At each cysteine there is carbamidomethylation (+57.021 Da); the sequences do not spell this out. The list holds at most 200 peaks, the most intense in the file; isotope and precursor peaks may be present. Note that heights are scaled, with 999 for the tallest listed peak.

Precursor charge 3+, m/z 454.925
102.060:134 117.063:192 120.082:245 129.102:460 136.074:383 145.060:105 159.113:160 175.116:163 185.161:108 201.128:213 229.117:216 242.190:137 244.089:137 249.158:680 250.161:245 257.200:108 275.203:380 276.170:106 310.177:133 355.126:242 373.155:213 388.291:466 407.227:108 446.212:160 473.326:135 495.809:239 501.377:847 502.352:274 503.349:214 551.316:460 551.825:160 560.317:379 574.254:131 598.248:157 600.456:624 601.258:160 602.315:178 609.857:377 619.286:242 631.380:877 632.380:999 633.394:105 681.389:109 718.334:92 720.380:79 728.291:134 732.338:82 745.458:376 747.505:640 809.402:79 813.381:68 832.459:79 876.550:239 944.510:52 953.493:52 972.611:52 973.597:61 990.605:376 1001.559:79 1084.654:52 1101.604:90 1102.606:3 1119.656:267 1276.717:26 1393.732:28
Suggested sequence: GSVENEFVLLKK (confident, 99%)
Modified residues: none | Formula: C62H103N15O19 | Theoretical neutral mass: 1361.7555 Da | Explained intensity: 41% | Bond coverage: 9 of 11 | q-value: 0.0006 | Neutral mass: 1361.753 Da | Residues the ladder does not order: G1-S2
Marked peaks:
  501.377 y(4)
  747.505 y(6)
  600.456 y(5)
  388.291 y(3)
  129.102 y(1)-H2O
  551.316 y(9)-H2O^2
  275.203 y(2)
  560.317 y(9)^2
  609.857 y(10)^2
  990.605 y(8)
  1119.656 y(9)
  120.082 imm F
  495.809 y(8)^2
  876.550 y(7)
  598.248 b(6)-H2O
  145.060 b(2)

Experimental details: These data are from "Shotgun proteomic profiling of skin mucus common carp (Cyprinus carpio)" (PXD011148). The sample was taken from Cyprinus carpio. The peptides result from digestion with trypsin. These spectra were measured on TripleTOF 5600.